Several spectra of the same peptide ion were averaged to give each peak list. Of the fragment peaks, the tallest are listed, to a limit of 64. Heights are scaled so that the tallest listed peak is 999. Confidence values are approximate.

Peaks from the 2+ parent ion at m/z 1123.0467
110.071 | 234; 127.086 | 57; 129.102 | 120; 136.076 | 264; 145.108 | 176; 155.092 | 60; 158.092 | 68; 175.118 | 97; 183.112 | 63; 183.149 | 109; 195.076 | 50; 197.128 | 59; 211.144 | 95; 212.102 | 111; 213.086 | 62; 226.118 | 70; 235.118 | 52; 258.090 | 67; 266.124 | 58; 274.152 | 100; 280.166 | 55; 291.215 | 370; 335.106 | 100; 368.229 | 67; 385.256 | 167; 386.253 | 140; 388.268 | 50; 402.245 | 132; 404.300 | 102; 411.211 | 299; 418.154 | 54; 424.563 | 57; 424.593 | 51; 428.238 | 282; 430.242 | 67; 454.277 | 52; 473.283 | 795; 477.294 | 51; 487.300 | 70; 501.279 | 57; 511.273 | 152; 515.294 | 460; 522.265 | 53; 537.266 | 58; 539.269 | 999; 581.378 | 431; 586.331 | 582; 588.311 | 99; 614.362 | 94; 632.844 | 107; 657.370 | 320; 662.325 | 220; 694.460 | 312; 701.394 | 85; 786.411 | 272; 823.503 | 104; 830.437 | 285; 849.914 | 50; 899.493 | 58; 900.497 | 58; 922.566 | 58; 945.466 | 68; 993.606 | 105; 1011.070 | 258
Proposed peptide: [iTRAQ4plex]-EHQPC[Carbamidomethyl]IIFMDEIDAIGGR (prob. 0.99)
Modifications: an iTRAQ 4-plex tag on the N-terminus and carbamidomethylation on C5
Intensity explained: 35%
Order not fixed by the main ion series: P4-M9, I15-G17
Labelled peaks:
175.118 y1 +R
402.245 y4 +IGG
473.283 y5 +A
588.311 y6 +D
701.394 y7 +I
830.437 y8 +E
945.466 y9 +D
274.152 b1 +[iTRAQ4plex]-E
411.211 b2 +H
539.269 b3 +Q
158.092 y1-NH3
511.273 a3
110.071 imm. H
145.108 cleaved tag

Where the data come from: The origin of the sample is Plasmodium falciparum. Fragmentation technique: HCD.